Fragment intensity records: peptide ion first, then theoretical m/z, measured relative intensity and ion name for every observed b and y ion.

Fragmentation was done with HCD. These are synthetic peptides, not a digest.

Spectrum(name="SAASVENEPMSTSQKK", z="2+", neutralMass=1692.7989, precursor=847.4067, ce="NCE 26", mass=[147.11, 159.08, 230.11, 275.21, 317.15, 403.27, 416.21, 490.30, 545.26, 591.35, 639.80, 659.30, 678.38, 689.34, 732.85, 768.37, 788.34, 803.89, 809.42, 906.47, 1035.51, 1149.56, 1278.60, 1377.67, 1464.70], abundance=[29, 78, 122, 68, 156, 23, 97, 103, 97, 69, 115, 27, 135, 174, 449, 392, 269, 50, 59, 999, 230, 412, 598, 106, 25], ion=["y1", "b2", "b3", "y2", "b4", "y3", "b5", "y4", "b6", "y5", "y11++", "b7", "y6", "y12++", "y13++", "y14++", "b8", "y15++", "y7", "y8", "y9", "y10", "y11", "y12", "y13"])

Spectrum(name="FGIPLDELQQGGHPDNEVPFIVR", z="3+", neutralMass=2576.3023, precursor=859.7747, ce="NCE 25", mass=[175.12, 205.10, 274.19, 316.20, 318.18, 415.23, 528.32, 593.32, 631.39, 643.34, 661.85, 690.36, 696.85, 718.87, 730.46, 745.38, 772.39, 782.90, 802.89, 846.93, 859.50, 885.47, 903.47, 924.43, 967.99, 973.55, 973.97, 1013.53, 1025.50, 1082.05, 1088.57, 1130.57, 1141.59, 1185.63, 1322.69, 1436.73, 1564.79], abundance=[114, 27, 40, 44, 417, 137, 107, 310, 437, 108, 105, 123, 100, 590, 108, 30, 131, 406, 24, 642, 317, 72, 657, 28, 595, 102, 39, 42, 999, 210, 28, 537, 44, 388, 42, 33, 29], ion=["y1", "b2", "y2", "y5++", "b3", "b4", "b5", "y10++", "y5", "b6", "y11++", "y12++", "b13++", "y13++", "y6", "b14++", "b7", "y14++", "b15++", "y15++", "y7", "b8", "y16++", "b17++", "y17++", "y8", "b18++", "b9", "y18++", "y19++", "y9", "y20++", "b10", "y10", "y11", "y13", "y14"])

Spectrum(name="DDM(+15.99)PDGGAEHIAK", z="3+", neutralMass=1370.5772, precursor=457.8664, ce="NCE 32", mass=[147.11, 218.15, 231.06, 234.65, 299.17, 331.23, 334.69, 363.20, 378.10, 391.71, 449.22, 468.29, 497.75, 571.27, 597.34, 668.37, 725.39, 782.42, 897.44, 994.50], abundance=[375, 495, 444, 166, 14, 270, 36, 88, 417, 155, 152, 296, 999, 57, 135, 86, 108, 611, 700, 61], ion=["y1", "y2", "b2", "y4++", "y5++", "y3", "y6++", "y7++", "b3", "y8++", "y9++", "y4", "y10++", "y11++", "y5", "y6", "y7", "y8", "y9", "y10"])

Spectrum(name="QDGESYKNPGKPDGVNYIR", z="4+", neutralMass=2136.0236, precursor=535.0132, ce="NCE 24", mass=[175.12, 226.14, 244.09, 283.16, 288.20, 332.69, 404.68, 405.89, 430.16, 443.90, 451.27, 461.70, 467.24, 472.88, 486.60, 524.91, 540.95, 559.80, 565.31, 569.97, 608.33, 612.98, 631.99, 664.38, 665.35, 670.33, 680.25, 721.40, 729.40, 808.35, 810.93, 836.43, 843.89, 933.48, 1076.46], abundance=[73, 23, 66, 150, 150, 25, 25, 329, 21, 63, 320, 18, 386, 46, 104, 15, 44, 108, 842, 313, 999, 15, 474, 21, 410, 374, 20, 104, 52, 58, 15, 18, 15, 268, 19], ion=["y1", "y3++", "b2", "y4++", "y2", "y5++", "b7++", "y11+++", "b4", "y12+++", "y3", "b8++", "y8++", "b13+++", "y13+++", "b15+++", "y14+++", "y10++", "y4", "y15+++", "y11++", "y16+++", "y17+++", "y5", "y12++", "y18+++", "b6", "y6", "y13++", "b7", "y14++", "y7", "b16++", "y8", "b10"])

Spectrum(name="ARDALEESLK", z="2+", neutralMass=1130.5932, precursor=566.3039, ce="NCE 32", mass=[147.11, 228.15, 260.20, 264.15, 328.67, 343.17, 347.23, 393.19, 414.21, 436.71, 476.27, 493.25, 527.29, 530.79, 605.31, 656.34, 718.40, 785.38, 789.44, 872.41, 904.46, 985.49], abundance=[952, 78, 350, 9, 56, 122, 415, 102, 77, 110, 220, 6, 257, 22, 86, 622, 50, 735, 93, 999, 176, 630], ion=["y1", "b2", "y2", "b5++", "b6++", "b3", "y3", "b7++", "b4", "b8++", "y4", "b9++", "b5", "y9++", "y5", "b6", "y6", "b7", "y7", "b8", "y8", "b9"])

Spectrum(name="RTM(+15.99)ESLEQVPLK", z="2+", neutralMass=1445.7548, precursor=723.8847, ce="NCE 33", mass=[147.11, 260.20, 357.25, 367.68, 432.20, 456.32, 496.23, 534.23, 545.76, 584.38, 621.27, 645.83, 734.35, 863.39, 913.54, 991.45, 1090.52, 1300.66], abundance=[299, 110, 999, 20, 70, 50, 50, 23, 35, 23, 41, 25, 103, 151, 15, 280, 495, 37], ion=["y1", "y2", "y3", "b6++", "b7++", "y4", "b8++", "b4", "b9++", "y5", "b5", "y11++", "b6", "b7", "y8", "b8", "b9", "b11"])

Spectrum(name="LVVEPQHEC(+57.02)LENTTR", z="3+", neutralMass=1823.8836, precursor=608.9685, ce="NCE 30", mass=[175.12, 213.16, 276.17, 312.23, 377.21, 441.27, 491.26, 580.26, 620.30, 644.29, 692.82, 733.38, 757.34, 806.87, 856.41, 893.41, 1022.46, 1159.52, 1287.57, 1384.63], abundance=[39, 287, 9, 30, 18, 8, 51, 195, 42, 25, 999, 30, 83, 391, 72, 89, 103, 107, 8, 37], ion=["y1", "b2", "y2", "b3", "y3", "b4", "y4", "y9++", "y5", "y10++", "y11++", "y6", "y12++", "y13++", "y14++", "y7", "y8", "y9", "y10", "y11"])

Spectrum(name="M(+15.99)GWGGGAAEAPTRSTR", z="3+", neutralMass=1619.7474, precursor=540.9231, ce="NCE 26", mass=[175.12, 205.06, 391.14, 394.72, 448.16, 459.24, 494.76, 530.28, 558.79, 587.30, 615.81, 708.85, 737.36], abundance=[15, 71, 167, 62, 32, 19, 47, 36, 66, 184, 999, 251, 157], ion=["y1", "b2", "b3", "y7++", "b4", "y8++", "y9++", "y10++", "y11++", "y12++", "y13++", "y14++", "y15++"])

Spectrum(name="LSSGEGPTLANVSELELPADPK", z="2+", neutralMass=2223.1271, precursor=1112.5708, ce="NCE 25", mass=[147.11, 244.17, 359.19, 430.23, 474.22, 527.28, 531.24, 640.37, 729.34, 769.41, 842.43, 847.45, 875.96, 882.49, 913.46, 940.49, 969.00, 1011.54, 1012.51, 1027.51, 1098.57, 1126.57, 1197.64, 1311.68, 1342.65, 1382.72, 1495.80, 1584.78, 1693.90, 1697.86, 1750.92, 1980.98], abundance=[28, 787, 51, 28, 100, 999, 50, 208, 73, 120, 148, 104, 135, 86, 120, 28, 62, 61, 125, 48, 347, 131, 124, 300, 33, 385, 92, 69, 88, 123, 55, 39], ion=["y1", "y2", "y3", "y4", "b5", "y5", "b6", "y6", "b8", "y7", "b9", "y16++", "y17++", "y8", "b10", "y18++", "y19++", "y9", "y20++", "b11", "y10", "b12", "y11", "y12", "b14", "y13", "y14", "b16", "y16", "b17", "y17", "b20"])

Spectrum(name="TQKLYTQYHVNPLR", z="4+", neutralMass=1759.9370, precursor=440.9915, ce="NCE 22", mass=[175.12, 193.13, 230.11, 236.15, 250.15, 288.20, 299.69, 317.68, 342.85, 358.21, 368.22, 376.54, 385.26, 388.53, 421.56, 430.89, 432.23, 449.75, 459.57, 468.59, 471.29, 499.30, 511.28, 513.78, 553.97, 564.30, 582.30, 598.37, 631.83, 634.36, 645.83, 688.85, 702.38, 735.40, 735.43, 766.42, 863.46, 898.49, 1026.53, 1026.55], abundance=[42, 58, 213, 6, 14, 16, 50, 44, 26, 40, 141, 114, 310, 32, 25, 52, 503, 432, 85, 14, 84, 255, 999, 332, 400, 786, 129, 117, 15, 48, 209, 27, 157, 84, 84, 5, 7, 27, 11, 11], ion=["y1", "y3++", "b2", "b4++", "y4++", "y2", "y5++", "b5++", "y8+++", "b3", "y6++", "y9+++", "y3", "b9+++", "b10+++", "y10+++", "b7++", "y7++", "b11+++", "y11+++", "b4", "y4", "y12+++", "y8++", "y13+++", "y9++", "b9++", "y5", "b10++", "b5", "y10++", "b11++", "y11++", "b6", "y6", "y12++", "b7", "y7", "b8", "y8"])

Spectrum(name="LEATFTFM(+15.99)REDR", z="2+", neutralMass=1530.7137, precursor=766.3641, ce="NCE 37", mass=[175.12, 243.13, 290.15, 314.17, 415.22, 419.19, 557.27, 559.26, 562.29, 575.29, 645.30, 663.33, 1113.54, 1357.61], abundance=[999, 945, 470, 240, 101, 97, 37, 35, 23, 21, 66, 24, 20, 14], ion=["y1", "b2", "y2", "b3", "b4", "y3", "b9++", "y8++", "b5", "y4", "y10++", "b6", "b9", "b11"])

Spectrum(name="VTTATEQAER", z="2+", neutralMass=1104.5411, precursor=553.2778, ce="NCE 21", mass=[175.12, 201.12, 302.17, 304.16, 367.18, 373.21, 375.20, 402.70, 453.22, 474.26, 503.26, 503.74, 603.30, 632.30, 731.36, 733.35, 802.39, 804.38, 905.43, 931.44, 1006.48], abundance=[90, 911, 72, 92, 49, 174, 141, 16, 937, 75, 191, 385, 41, 305, 31, 657, 29, 350, 999, 21, 125], ion=["y1", "b2", "b3", "y2", "y6++", "b4", "y3", "y7++", "y8++", "b5", "y4", "y9++", "b6", "y5", "b7", "y6", "b8", "y7", "y8", "b9", "y9"])